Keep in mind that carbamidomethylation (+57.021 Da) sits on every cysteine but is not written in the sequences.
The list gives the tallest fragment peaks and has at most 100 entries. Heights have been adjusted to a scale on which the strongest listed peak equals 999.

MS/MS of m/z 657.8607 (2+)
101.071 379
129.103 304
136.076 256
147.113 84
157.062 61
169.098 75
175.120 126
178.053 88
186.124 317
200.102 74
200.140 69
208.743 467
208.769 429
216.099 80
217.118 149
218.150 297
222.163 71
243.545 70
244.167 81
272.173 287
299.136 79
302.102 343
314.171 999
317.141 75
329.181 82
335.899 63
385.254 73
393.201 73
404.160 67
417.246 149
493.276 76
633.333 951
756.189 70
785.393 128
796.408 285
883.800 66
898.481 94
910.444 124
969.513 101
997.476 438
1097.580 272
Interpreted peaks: y(1)+ +K (147.113), y(2)+ +A (218.150), y(4)+ +AQ (417.246), b(7)+ (785.393), b(7)++ (393.201), b(8)+ +I (898.481), b(9)+ +A (969.513), b(10)+ +Q (1097.580), y(1)-H2O+ (129.103), y(2)-H2O+ (200.140), y(3)-NH3+ (329.181), imm(Q) (101.071)
Candidate: RNEVSQAIAQAK - fairly high, 90%
Mods: none
Elemental formula: C54H95N19O19
Theoretical neutral mass: 1313.7052 Da
Error: +1.3 ppm
Explained intensity: 24%
Bond coverage: 5 of 11
Protein: Serine--tRNA ligase (serS, A0A3Q8CB08)

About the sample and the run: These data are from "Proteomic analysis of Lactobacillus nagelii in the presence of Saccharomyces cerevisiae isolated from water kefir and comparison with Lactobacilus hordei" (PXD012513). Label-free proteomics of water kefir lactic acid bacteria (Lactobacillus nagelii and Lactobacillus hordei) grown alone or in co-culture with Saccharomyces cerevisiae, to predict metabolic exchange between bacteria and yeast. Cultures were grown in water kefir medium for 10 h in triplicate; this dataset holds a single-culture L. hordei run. Cultures TCA-precipitated, acetone washed, urea lysis with glass-bead disruption, DTT reduction, chloroacetamide alkylation, trypsin digestion, C18 desalting; nanoLC C18 120 min gradient on Q Exactive HF, data-dependent HCD, label-free. Sample details: organism: Liquorilactobacillus hordei; strain: TMW 1.1822; material: whole culture cells; treatment: none (single culture); time: 10 hour; medium: water kefir medium. Digestion: trypsin. Note that the data were acquired on Q Exactive HF with HCD fragmentation.